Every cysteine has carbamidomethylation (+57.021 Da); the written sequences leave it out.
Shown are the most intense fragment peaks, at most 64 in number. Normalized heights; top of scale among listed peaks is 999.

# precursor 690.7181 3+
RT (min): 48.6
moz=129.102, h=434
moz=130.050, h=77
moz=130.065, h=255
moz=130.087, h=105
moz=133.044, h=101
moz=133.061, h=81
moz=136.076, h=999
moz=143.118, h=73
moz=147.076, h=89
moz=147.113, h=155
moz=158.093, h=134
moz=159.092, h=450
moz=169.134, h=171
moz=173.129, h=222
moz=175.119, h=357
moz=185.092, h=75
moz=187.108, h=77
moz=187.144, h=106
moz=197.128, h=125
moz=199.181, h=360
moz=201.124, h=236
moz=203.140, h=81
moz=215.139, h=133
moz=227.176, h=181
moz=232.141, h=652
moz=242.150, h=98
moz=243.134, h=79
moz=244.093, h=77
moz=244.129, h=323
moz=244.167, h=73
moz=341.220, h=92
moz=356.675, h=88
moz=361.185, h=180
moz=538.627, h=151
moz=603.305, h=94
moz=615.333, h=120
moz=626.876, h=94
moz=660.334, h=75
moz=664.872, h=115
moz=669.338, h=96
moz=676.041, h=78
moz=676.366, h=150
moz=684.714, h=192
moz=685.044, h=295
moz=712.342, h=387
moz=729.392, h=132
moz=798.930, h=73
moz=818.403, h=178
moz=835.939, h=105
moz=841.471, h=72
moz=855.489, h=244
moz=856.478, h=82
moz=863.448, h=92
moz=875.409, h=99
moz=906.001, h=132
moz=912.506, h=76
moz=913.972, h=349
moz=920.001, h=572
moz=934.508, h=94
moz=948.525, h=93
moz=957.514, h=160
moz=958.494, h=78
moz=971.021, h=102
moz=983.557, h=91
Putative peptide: LLTEREVAALRSQLEEGR - 99%
Chemical formula: C87H152N28O30 | Calculated mass: 2069.1229 Da | Mass error: +4.6 ppm | Explained intensity: 46% | Taxon: Homo sapiens
Assignments: {"158.093": "y1-NH3", "175.119": "y1", "187.144": "internal-LT-CO", "197.128": "internal-LT-H2O", "199.181": "a2", "215.139": "internal-LT", "227.176": "b2", "232.141": "y2", "242.150": "internal-QL", "243.134": "internal-LE", "361.185": "y3", "603.305": "y5", "615.333": "y11^2", "626.876": "b11^2", "664.872": "y12^2", "684.714": "p-H2O^3", "685.044": "p-NH3^3", "729.392": "y13^2", "798.930": "y14-NH3^2", "818.403": "y7", "841.471": "b7", "855.489": "b15^2", "863.448": "y15-NH3^2", "912.506": "b8", "913.972": "y16-NH3^2", "920.001": "b16^2", "948.525": "b17^2", "983.557": "b9"}

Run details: organism=Homo sapiens. Sample conditions: material: lens fiber cells; extract: urea-insoluble fraction; lens region: inner nucleus. Digested with trypsin. MS/MS on Q Exactive, fragmentation by HCD.